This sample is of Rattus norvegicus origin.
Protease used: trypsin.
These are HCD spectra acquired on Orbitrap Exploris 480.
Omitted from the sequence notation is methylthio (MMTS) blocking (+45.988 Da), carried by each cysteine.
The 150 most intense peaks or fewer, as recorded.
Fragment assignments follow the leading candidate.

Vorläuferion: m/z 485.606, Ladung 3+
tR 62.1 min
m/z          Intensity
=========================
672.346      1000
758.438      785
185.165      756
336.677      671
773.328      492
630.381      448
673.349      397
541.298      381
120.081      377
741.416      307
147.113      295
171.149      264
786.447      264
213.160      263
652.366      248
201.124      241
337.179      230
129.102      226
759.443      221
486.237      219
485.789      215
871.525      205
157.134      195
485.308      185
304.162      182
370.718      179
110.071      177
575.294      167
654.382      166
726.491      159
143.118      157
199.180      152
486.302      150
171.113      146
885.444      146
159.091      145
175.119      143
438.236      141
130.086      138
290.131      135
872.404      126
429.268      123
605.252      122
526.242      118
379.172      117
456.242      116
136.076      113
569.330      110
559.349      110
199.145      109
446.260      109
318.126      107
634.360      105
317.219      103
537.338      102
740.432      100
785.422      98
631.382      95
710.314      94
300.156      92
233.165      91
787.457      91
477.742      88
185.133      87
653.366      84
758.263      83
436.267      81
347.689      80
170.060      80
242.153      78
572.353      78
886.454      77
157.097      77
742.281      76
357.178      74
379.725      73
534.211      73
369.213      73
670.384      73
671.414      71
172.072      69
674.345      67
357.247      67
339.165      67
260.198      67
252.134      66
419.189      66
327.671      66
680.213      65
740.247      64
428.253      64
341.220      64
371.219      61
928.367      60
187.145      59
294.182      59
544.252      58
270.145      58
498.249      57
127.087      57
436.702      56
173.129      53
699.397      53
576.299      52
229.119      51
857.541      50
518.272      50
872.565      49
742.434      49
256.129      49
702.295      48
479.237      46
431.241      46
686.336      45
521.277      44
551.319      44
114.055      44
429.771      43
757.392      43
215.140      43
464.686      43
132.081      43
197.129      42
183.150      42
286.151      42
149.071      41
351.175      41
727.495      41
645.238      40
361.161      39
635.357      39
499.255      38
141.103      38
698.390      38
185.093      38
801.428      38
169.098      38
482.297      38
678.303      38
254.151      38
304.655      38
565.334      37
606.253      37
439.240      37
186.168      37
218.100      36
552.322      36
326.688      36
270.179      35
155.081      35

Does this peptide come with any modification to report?
No modifications to list.

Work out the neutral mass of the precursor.
A neutral mass of 1453.796 Da follows from (m/z − 1.00728) × 3.

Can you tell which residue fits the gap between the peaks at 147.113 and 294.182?
Gap 147.069: phenylalanine (F), residue mass 147.068.

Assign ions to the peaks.
147.11 y1 | 294.18 y2 | 431.24 y3 | 518.27 y4 | 575.29 y5 | 672.35 y6 | 336.68 y6++ | 185.09 b2 | 256.13 b3 | 357.18 b4 | 456.24 b5 | 569.33 b6 | 129.10 y1-H2O | 130.09 y1-NH3 | 327.67 y6-H2O++ | 339.17 b4-H2O | 438.24 b5-H2O | 551.32 b6-H2O | 652.37 b7-H2O | 157.10 a2 | 428.25 a5 | 252.13 int PAT-H2O | 270.15 int PAT | 369.21 int PATV | 379.17 int PGSH | 482.30 int PATVL | 526.24 int PGSHF | 110.07 H immonium | 120.08 F immonium | 337.18 y6++ iso1 | 439.24 b5-H2O iso1 | 576.30 y5 iso1 | 653.37 b7-H2O iso1 | 673.35 y6 iso1

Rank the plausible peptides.
SPATVLTIPGSHFK
Certainty: 99%
Probable second peptide in the scan: VLQALEGLK/2 at m/z 485.80, with 213.16 b2 | 260.20 y2 | 317.22 y3 | 341.22 b3 | 446.26 y4 | 630.38 y6 | 654.38 b6 | 758.44 y7 | 871.53 y8